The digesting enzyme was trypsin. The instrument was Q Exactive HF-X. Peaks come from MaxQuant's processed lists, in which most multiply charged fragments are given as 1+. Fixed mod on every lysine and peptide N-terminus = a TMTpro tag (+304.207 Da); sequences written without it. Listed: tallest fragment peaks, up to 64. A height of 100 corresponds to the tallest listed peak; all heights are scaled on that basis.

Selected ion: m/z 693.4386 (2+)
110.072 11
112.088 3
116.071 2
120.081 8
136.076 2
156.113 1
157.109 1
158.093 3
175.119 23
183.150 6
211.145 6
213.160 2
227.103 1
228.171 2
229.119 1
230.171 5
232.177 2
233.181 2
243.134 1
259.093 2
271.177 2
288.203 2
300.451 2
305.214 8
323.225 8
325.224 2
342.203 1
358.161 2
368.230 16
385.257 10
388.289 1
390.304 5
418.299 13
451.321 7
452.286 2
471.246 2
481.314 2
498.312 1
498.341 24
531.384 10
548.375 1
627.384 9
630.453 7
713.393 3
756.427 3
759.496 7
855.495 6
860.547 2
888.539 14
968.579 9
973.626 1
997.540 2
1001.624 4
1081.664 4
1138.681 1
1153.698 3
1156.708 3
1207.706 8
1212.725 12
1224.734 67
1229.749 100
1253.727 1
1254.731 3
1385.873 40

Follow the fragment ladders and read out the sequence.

Given a precursor m/z of 693.4386 and a charge of 2+, the neutral mass equals 1384.863 Da.

y series, C-terminal end first, starting from the mass of water plus a proton (19.018):
y1 175.119: +156.101 = R
y2 288.203: +113.084 = L/I
y3 385.257: +97.054 = P
y4 498.341: +113.084 = L/I
y5 627.384: +129.043 = E
y6 756.427: +129.043 = E
y7 855.495: +99.068 = V
y8 968.579: +113.084 = L/I
From the end of the y ladder to the whole peptide (MH+): 417.29 = L/I with the terminal +304.21

We read the b series from the N-terminus, starting from a proton (1.007):
b1 418.299: +417.292 = L/I with the terminal +304.21
b2 531.384: +113.085 = L/I
b3 630.453: +99.069 = V
b4 759.496: +129.043 = E
b5 888.539: +129.043 = E
b6 1001.624: +113.085 = L/I
Whole peptide (MH+, less water) minus the last b ion: 366.24 = a gap that this step does not resolve

The peptide LLVEELPLR is the match, with a theoretical mass of 1384.861 Da. The steps do not tell L from I, so the letters chosen there are not shown by the ladders.

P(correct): 0.99
Identified fragments: {"y1": 175.119, "y2": 288.203, "y3": 385.257, "y4": 498.341, "y5": 627.384, "y6": 756.427, "y7": 855.495, "y8": 968.579, "b1": 418.299, "b2": 531.384, "b3": 630.453, "b4": 759.496, "b5": 888.539, "b6": 1001.624, "y1-H2O": 157.109, "y1-NH3": 158.093, "y2-NH3": 271.177, "y3-NH3": 368.230, "y4-NH3": 481.314, "a1": 390.304, "a5": 860.547, "a6": 973.626, "precursor": 1385.873, "int(LVE)": 342.203, "int(VEE)": 358.161, "int(LVEE)": 471.246, "R-NH3 immonium": 112.088, "intact tag": 305.214}